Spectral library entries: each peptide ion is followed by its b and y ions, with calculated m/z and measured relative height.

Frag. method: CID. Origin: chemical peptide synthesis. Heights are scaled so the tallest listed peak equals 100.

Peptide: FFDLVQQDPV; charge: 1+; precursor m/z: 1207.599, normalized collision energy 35
[410.1711,4] b3
[523.2551,3] b4
[586.2831,5] y5
[622.3235,16] b5
[685.3515,3] y6
[750.3821,11] b6
[878.4407,19] b7
[913.4625,1] y8
[993.4677,100] b8
[1090.5204,5] b9

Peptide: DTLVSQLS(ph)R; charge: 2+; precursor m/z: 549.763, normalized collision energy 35
[175.1190,4] y1
[217.0819,7] b2
[330.1660,30] b3
[335.6496,1] y5^2
[342.1173,8] y2
[385.1838,3] y6^2
[429.2344,55] b4
[441.7259,19] y7^2
[455.2014,31] y3
[492.2497,15] y8^2
[516.2664,12] b5
[583.2599,4] y4
[644.3250,6] b6
[670.2920,100] y5
[757.4091,9] b7
[769.3604,25] y6
[882.4445,7] y7

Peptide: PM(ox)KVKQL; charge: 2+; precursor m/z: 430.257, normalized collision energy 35
[132.1019,2] y1
[244.1656,2] y4^2
[245.0954,15] b2
[260.1605,12] y2
[300.6805,10] b5^2
[308.2130,3] y5^2
[364.7098,100] b6^2
[373.1904,55] b3
[381.7307,10] y6^2
[388.2554,12] y3
[472.2588,14] b4
[487.3239,8] y4
[600.3538,15] b5
[615.4188,29] y5
[728.4124,7] b6
[762.4542,7] y6